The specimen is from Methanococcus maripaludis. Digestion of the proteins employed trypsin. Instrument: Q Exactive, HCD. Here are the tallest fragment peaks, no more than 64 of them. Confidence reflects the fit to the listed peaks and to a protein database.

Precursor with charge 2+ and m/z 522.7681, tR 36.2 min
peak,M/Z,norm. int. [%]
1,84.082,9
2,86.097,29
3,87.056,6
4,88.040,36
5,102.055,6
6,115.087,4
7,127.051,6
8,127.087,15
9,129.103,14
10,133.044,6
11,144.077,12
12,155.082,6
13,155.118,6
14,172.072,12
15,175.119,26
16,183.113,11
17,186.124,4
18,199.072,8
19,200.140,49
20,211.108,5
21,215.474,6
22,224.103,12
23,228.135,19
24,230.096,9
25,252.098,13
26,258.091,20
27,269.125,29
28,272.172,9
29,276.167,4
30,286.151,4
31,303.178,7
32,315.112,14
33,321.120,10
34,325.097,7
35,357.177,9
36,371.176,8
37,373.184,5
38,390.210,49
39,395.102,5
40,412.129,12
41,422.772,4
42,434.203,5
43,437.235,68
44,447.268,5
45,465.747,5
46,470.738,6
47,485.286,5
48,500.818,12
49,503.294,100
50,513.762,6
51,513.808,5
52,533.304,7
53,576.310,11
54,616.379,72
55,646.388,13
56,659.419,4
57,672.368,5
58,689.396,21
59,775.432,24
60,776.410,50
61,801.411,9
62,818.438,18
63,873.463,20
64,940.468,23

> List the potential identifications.
1) NGPC[Carbamidomethyl]ILSQR [very strong]

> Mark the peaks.
86.10,Imm-L/I
87.06,a1
127.09,internal GP-CO
133.04,Imm-C(cam)
144.08,a2
155.08,internal GP
172.07,b2
175.12,y1
230.10,internal PC[Carbamidomethyl]-CO
252.10,b3-NH3
258.09,internal PC[Carbamidomethyl]
269.13,b3
286.15,y2-NH3
303.18,y2
315.11,internal GPC[Carbamidomethyl]
371.18,internal PC[Carbamidomethyl]I
373.18,y3-NH3
390.21,y3
412.13,b4-NH3
437.24,y7++
465.75,y8++
485.29,y4-H2O
503.29,y4
513.76,parent-H2O++
616.38,y5
776.41,y6
873.46,y7

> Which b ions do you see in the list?
b2 and b3.

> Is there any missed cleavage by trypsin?
There are none.

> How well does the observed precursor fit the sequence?
A theoretical m/z of 522.7664 puts the error at +3.3 ppm.